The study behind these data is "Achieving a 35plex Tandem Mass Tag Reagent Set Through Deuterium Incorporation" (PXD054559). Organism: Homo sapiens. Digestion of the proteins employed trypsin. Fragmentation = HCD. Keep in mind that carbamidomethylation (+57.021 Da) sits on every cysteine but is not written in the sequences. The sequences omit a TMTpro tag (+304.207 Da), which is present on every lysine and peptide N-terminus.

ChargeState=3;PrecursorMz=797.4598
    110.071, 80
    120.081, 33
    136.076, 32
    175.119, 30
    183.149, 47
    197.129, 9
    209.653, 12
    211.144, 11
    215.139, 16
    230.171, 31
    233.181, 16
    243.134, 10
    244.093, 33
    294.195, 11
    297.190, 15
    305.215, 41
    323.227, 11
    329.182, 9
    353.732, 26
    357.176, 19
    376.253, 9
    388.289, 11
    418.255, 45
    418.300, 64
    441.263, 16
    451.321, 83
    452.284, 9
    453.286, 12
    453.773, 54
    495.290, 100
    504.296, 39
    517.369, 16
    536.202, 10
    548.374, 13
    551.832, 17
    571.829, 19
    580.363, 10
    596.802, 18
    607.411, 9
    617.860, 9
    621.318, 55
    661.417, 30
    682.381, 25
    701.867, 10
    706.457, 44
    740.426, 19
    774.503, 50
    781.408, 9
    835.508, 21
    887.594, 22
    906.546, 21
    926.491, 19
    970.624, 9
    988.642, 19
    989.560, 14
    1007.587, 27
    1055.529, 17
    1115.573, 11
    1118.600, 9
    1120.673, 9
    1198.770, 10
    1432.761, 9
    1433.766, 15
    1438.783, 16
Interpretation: IVSGIITPIHEQW(diox)EK
How sure: highly likely
Theoretical neutral mass: 2389.3502 Da
Mass error: +3.1 ppm
Share of listed intensity explained: 33%
Cleavages seen: 11 of 14
Protein match: Proteasome inhibitor PI31 subunit (PSMF1, Q92530)
Protein positions: 134-148
Neutral mass: 2389.358 Da
Fragment assignments: 451.32: y1 | 110.07: imm(H) | 418.30: b1 | 774.50: b5 | 305.22: cleaved tag | 661.42: b4 | 887.59: b6 | 926.49: y4 | 988.64: b7 | 596.80: y6²⁺ | 1055.53: y5 | 517.37: b2 | 580.36: y2 | 1198.77: b9 | 701.87: y8²⁺ | 781.41: y3-NH3 | 970.62: b7-H2O